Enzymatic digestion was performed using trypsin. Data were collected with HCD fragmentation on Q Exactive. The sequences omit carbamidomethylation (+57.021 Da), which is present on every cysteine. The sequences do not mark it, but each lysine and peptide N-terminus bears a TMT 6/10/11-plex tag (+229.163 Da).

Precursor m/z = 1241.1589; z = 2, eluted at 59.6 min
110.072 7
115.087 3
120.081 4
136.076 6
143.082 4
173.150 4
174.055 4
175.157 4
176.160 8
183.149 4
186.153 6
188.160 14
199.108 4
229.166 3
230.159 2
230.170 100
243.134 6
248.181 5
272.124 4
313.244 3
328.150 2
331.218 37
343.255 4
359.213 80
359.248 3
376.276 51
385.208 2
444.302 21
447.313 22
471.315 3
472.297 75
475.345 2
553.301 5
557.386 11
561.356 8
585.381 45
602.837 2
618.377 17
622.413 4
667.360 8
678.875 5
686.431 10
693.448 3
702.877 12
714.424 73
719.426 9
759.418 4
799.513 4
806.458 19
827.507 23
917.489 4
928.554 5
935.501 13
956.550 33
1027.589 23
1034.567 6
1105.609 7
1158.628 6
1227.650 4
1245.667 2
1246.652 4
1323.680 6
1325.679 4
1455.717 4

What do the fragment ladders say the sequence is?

The precursor appears at m/z 1241.1589 with charge 2+; its neutral mass is 2480.303 Da.

Stepping through the y ions from the C-terminus, beginning from water plus a proton (19.018):
y1 376.276: +357.258 = K(+229.16)
y2 447.313: +71.037 = A
y3 561.356: +114.043 = N
y4 618.377: +57.021 = G
y5 719.426: +101.049 = T
y6 806.458: +87.032 = S
y7 935.501: +129.043 = E
y8 1034.567: +99.066 = V
y9 1105.609: +71.042 = A
y11 1323.680: +218.071 = a mass that would fit A + M(+15.99), or M + S
Gap between the last y ion and the whole peptide (MH+): 1157.63 = a stretch of undetermined residues

b series, reading in from the N-terminus, initial value a proton (1.007):
b1 359.213: +358.206 = E with the terminal +229.16
b2 472.297: +113.084 = L/I
b3 585.381: +113.084 = L/I
b4 714.424: +129.043 = E
b5 827.507: +113.083 = L/I
b6 956.550: +129.043 = E
b7 1027.589: +71.039 = A
b8 1158.628: +131.039 = M
b9 1245.667: +87.039 = S

Joining the ladders at b 1245.667 and y 1105.609: 131.04 = M

ELLELEAMSMAVESTGNAK, calculated mass 2480.291 Da, is the peptide that was matched. The ladders do not distinguish L from I.

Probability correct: 99%
Fragment assignments: 230.170 tag ion, 243.134 int LE, 331.218 a(1), 359.213 b(1), 359.248 y(1)-NH3, 376.276 y(1), 444.302 a(2), 447.313 y(2), 472.297 b(2), 553.301 y(9)(2+), 557.386 a(3), 561.356 y(3), 585.381 b(3), 618.377 y(4), 686.431 a(4), 714.424 b(4), 719.426 y(5), 799.513 a(5), 806.458 y(6), 827.507 b(5), 917.489 y(7)-H2O, 928.554 a(6), 935.501 y(7), 956.550 b(6), 1027.589 b(7), 1034.567 y(8), 1105.609 y(9), 1158.628 b(8), 1227.650 b(9)-H2O, 1245.667 b(9), 1323.680 y(11)